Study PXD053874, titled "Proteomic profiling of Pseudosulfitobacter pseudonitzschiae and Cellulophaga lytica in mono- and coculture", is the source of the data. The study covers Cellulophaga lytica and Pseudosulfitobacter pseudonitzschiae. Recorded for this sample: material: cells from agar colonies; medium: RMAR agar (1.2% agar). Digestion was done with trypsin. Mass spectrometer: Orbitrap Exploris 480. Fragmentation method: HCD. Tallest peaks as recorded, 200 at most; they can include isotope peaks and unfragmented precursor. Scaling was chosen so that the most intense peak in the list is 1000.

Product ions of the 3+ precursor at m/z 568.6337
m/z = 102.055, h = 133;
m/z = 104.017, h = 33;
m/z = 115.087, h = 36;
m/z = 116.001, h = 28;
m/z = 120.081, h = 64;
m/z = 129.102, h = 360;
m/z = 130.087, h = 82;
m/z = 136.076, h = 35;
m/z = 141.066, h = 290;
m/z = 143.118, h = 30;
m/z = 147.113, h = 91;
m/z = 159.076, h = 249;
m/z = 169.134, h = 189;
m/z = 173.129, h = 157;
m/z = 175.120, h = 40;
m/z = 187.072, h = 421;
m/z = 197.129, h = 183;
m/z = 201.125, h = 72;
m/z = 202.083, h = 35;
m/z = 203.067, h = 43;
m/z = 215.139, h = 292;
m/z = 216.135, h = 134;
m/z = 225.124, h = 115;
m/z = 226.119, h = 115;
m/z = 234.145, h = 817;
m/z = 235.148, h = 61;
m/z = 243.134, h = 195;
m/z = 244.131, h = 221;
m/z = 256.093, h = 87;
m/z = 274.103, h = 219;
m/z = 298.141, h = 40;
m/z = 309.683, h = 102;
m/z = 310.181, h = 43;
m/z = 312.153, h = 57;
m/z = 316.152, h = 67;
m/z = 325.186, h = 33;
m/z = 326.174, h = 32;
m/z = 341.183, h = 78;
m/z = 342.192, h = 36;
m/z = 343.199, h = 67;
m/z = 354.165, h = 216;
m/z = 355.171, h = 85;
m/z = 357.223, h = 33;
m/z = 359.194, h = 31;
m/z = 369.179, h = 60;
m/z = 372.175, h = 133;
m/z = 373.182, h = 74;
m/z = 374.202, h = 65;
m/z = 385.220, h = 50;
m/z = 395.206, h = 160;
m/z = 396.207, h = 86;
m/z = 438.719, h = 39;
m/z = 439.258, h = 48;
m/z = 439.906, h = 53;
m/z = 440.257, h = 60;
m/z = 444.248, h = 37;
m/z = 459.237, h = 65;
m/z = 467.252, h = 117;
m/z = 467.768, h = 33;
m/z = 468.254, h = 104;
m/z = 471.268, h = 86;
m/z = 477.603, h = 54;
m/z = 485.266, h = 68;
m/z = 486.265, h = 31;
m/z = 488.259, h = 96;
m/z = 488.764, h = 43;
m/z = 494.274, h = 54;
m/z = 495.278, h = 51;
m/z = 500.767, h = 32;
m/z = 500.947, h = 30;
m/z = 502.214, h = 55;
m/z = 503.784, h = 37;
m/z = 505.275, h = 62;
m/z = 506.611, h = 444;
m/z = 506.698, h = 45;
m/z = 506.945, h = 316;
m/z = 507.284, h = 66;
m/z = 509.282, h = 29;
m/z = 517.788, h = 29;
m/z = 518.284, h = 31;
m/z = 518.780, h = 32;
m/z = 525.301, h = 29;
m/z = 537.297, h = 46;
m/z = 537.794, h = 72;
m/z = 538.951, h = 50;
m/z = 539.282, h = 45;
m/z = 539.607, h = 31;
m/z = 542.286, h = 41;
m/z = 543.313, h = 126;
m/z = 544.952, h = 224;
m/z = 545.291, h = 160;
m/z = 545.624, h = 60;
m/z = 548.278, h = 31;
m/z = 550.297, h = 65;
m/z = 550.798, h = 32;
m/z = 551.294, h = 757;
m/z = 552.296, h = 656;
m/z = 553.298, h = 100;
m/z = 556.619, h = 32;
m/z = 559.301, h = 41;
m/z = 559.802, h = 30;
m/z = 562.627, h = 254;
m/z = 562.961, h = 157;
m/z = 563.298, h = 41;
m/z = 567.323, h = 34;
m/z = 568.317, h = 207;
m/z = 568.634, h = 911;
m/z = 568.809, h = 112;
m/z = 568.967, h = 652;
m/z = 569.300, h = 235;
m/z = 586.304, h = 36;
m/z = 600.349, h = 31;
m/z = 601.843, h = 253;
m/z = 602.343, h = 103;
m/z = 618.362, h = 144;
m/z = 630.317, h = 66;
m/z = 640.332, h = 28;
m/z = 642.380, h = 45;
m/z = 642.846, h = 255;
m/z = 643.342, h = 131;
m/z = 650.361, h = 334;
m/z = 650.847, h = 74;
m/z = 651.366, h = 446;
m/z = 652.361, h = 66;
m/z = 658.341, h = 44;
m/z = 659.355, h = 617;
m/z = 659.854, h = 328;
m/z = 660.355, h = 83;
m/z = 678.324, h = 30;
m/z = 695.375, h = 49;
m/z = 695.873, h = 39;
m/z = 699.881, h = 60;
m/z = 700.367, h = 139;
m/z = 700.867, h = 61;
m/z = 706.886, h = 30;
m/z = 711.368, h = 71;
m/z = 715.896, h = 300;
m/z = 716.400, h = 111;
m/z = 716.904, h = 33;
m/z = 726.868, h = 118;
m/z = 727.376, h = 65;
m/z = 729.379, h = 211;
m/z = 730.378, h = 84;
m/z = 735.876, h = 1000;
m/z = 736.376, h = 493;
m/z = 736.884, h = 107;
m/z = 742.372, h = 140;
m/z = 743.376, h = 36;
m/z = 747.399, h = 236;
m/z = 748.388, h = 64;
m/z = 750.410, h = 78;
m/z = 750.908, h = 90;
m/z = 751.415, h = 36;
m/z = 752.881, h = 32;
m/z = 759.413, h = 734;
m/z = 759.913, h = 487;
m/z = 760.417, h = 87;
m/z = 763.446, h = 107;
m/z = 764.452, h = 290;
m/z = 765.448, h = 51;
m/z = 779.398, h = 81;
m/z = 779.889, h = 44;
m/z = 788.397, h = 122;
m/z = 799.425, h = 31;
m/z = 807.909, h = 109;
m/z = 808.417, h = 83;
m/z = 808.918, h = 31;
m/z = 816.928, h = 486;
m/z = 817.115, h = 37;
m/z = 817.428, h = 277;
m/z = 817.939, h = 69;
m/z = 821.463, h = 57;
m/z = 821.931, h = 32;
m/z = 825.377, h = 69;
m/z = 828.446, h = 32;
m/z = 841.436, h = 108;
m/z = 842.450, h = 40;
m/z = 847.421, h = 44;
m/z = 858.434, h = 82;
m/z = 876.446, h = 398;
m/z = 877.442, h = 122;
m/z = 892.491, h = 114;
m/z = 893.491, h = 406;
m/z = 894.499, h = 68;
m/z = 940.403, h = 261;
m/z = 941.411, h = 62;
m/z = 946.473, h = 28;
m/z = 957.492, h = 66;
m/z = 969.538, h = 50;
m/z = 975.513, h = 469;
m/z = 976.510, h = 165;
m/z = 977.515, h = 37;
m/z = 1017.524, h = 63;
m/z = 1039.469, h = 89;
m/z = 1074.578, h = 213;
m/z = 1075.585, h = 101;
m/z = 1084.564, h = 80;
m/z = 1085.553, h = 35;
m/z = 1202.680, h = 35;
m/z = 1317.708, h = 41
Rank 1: ADSIDKVVEEIRDSK
Chance of being right: 0.99
PTMs: none; Formula: C71H122N20O28; Explained intensity: 60%; Bond coverage: 13 of 14; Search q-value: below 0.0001; Residues whose order the peaks leave open: R12-D13
Peak identities:
m/z 102.055: imm(E)
m/z 129.102: y1-H2O
m/z 130.087: y1-NH3
m/z 147.113: y1
m/z 159.076: a2
m/z 173.129: int. SI-CO
m/z 187.072: b2
m/z 201.125: int. SI
m/z 203.067: int. DS
m/z 216.135: y2-H2O
m/z 234.145: y2
m/z 235.148: y2 iso1
m/z 244.131: int. DK
m/z 256.093: b3-H2O
m/z 274.103: b3
m/z 298.141: int. DSI-H2O
m/z 309.683: y5^2
m/z 310.181: y5^2 iso1
m/z 316.152: int. DSI
m/z 343.199: int. DKV
m/z 369.179: b4-H2O
m/z 374.202: y6^2
m/z 385.220: int. IRD
m/z 438.719: y7^2
m/z 444.248: int. SIDK
m/z 477.603: y12^3
m/z 488.259: y8^2
m/z 488.764: y8^2 iso1
m/z 502.214: b5
m/z 505.275: y4
m/z 506.611: y13^3
m/z 506.945: y13^3 iso1
m/z 507.284: y13^3 iso2
m/z 537.794: y9^2
m/z 544.952: y14^3
m/z 545.291: y14^3 iso1
m/z 545.624: y14^3 iso2
m/z 562.627: p-H2O^3
m/z 562.961: p-H2O^3 iso1
m/z 563.298: p-H2O^3 iso2
m/z 568.634: p^3
m/z 568.967: p^3 iso1
m/z 569.300: p^3 iso2
m/z 600.349: y5-H2O
m/z 601.843: y10^2
m/z 602.343: y10^2 iso1
m/z 618.362: y5
m/z 630.317: b6
m/z 650.847: y11-NH3^2
m/z 659.355: y11^2
m/z 659.854: y11^2 iso1
m/z 660.355: y11^2 iso2
m/z 706.886: y12-H2O^2
m/z 711.368: b7-H2O
m/z 715.896: y12^2
m/z 716.400: y12^2 iso1
m/z 716.904: y12^2 iso2
m/z 726.868: b13-H2O^2
m/z 727.376: b13-H2O^2 iso1
m/z 729.379: b7
m/z 730.378: b7 iso1
m/z 735.876: b13^2
m/z 736.376: b13^2 iso1
m/z 736.884: b13^2 iso2
m/z 747.399: y6
m/z 750.410: y13-H2O^2
m/z 750.908: y13-NH3^2
m/z 751.415: y13-NH3^2 iso1
m/z 759.413: y13^2
m/z 759.913: y13^2 iso1
m/z 760.417: y13^2 iso2
m/z 779.398: b14^2
m/z 816.928: y14^2
m/z 817.428: y14^2 iso1
m/z 828.446: b8
m/z 858.434: y7-H2O
m/z 876.446: y7
m/z 877.442: y7 iso1
m/z 957.492: b9
m/z 975.513: y8
m/z 976.510: y8 iso1
m/z 977.515: y8 iso2
m/z 1074.578: y9
m/z 1075.585: y9 iso1
m/z 1202.680: y10
m/z 1317.708: y11
Probably mixed in: ELELVGVGYR (2+), giving y1 175.120, b2 243.134, b3 372.175, y3 395.206, y4 494.274, y5 551.294, y6 650.361, y7 763.446, y8 892.491